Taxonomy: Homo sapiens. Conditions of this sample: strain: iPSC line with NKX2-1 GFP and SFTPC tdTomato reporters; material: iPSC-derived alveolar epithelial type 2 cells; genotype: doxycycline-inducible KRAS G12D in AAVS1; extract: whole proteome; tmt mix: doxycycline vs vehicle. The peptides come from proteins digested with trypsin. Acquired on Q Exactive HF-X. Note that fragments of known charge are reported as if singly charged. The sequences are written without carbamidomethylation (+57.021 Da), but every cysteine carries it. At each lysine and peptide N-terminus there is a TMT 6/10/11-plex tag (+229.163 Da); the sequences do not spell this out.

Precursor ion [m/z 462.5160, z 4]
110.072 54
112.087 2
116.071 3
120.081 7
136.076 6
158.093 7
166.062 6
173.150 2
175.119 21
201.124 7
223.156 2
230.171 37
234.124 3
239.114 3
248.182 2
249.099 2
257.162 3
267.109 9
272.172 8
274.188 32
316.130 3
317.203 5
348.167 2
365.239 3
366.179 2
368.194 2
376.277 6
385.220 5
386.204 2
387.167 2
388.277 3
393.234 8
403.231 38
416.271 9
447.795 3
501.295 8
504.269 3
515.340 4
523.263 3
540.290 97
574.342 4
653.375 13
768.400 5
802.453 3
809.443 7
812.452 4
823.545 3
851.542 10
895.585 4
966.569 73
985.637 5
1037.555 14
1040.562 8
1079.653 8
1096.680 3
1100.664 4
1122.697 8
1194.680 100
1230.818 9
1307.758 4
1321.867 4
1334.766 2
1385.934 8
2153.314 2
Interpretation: YTKDIDIHEVR (near certain, 99%)
PTMs: only the fixed ones | Elemental formula: C77[13C]8H137N19[15N]2O24 | Theoretical neutral mass: 1846.0354 Da | Precursor mass error: -0.3 ppm | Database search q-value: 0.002 | From protein: Heterogeneous nuclear ribonucleoprotein U (HNRNPU, Q00839) | Taxon: Homo sapiens | Specificity: one end was not made by the enzyme
Fragment matches:
110.072 → imm. H
112.087 → imm. R-NH3
136.076 → imm. Y
158.093 → y(1)-NH3
175.119 → y(1)
230.171 → intact tag
239.114 → int. HE-CO
249.099 → int. HE-H2O
257.162 → y(2)-NH3
267.109 → int. HE
274.188 → y(2)
365.239 → a(1)
366.179 → int. DIH
385.220 → y(3)-H2O
386.204 → y(3)-NH3
393.234 → b(1)
403.231 → y(3)
523.263 → y(4)-NH3
540.290 → y(4)
574.342 → int. TKD
653.375 → y(5)
768.400 → y(6)
823.545 → a(3)
851.542 → b(3)
966.569 → b(4)
1079.653 → b(5)
1194.680 → b(6)
1307.758 → b(7)